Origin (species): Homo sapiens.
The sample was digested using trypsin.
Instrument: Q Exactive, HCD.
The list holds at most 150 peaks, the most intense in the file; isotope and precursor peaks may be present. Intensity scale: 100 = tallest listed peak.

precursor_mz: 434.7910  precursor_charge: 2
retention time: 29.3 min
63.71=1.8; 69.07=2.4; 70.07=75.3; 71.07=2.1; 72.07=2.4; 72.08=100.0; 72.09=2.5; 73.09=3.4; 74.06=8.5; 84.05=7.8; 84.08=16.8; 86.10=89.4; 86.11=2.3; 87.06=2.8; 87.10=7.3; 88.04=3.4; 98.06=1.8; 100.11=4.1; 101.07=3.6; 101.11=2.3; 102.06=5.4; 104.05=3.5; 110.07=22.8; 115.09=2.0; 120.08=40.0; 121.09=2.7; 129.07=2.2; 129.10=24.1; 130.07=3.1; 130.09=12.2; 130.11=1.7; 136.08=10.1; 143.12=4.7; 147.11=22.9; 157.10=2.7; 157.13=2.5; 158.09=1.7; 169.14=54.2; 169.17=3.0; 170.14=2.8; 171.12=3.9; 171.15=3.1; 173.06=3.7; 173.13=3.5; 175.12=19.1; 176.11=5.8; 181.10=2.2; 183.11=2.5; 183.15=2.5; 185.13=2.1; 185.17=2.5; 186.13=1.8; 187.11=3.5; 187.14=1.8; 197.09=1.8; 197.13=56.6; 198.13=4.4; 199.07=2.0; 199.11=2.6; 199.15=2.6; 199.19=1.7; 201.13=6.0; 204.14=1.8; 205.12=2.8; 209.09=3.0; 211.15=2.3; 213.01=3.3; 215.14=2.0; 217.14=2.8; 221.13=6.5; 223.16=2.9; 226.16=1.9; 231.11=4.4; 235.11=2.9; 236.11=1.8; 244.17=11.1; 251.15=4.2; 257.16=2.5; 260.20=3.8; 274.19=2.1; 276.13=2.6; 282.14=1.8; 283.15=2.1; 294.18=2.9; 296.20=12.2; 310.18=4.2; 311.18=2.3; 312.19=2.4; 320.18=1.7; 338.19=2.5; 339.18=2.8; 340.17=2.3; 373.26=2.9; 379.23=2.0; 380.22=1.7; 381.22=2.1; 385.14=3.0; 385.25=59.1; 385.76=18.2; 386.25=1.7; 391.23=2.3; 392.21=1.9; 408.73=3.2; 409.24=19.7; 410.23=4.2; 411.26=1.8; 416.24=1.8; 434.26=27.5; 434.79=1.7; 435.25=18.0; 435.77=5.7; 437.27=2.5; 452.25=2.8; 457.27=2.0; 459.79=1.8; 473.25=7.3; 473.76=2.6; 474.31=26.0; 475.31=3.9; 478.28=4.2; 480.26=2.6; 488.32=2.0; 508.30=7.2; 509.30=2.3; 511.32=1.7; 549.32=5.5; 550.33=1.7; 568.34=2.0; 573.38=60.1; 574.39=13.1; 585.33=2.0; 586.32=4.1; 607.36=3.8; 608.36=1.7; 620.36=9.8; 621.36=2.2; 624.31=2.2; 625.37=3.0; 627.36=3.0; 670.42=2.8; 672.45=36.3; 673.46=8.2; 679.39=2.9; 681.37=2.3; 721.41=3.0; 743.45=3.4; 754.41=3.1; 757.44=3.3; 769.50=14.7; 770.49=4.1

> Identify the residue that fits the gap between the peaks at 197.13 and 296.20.
Gap: 99.07 | Match: valine (V) | Residue mass: 99.07

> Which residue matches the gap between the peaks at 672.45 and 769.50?
The gap comes to 97.05. The residue that fits is proline (P), residue mass 97.05.

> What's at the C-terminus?
R = arginine.

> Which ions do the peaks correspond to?
y(1) at 175.12, y(2) at 274.19, y(3) at 373.26, y(4) at 474.31, y(5) at 573.38, y(6) at 672.45, y(7) at 769.50, y(7) 2+ at 385.25, b(2) at 197.13, b(3) at 296.20, y(1)-NH3 at 158.09, y(2)-NH3 at 257.16, a(2) at 169.14, int VV-CO at 171.15, int VT-CO at 173.13, int VT-H2O at 183.11, int VV at 199.15, int VT at 201.13, imm(P) at 70.07, imm(V) at 72.08, imm(T) at 74.06, imm(P) isotope at 71.07, imm(V) isotope at 73.09, a(2) isotope at 170.14, b(2) isotope at 198.13, y(7) 2+ isotope at 385.76, y(4) isotope at 475.31, y(5) isotope at 574.39, y(6) isotope at 673.46, y(7) isotope at 770.49

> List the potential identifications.
VPVVTVVR
Conf.: 0.99

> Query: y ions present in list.
y1, y2, y3, y4, y5, y6 and y7.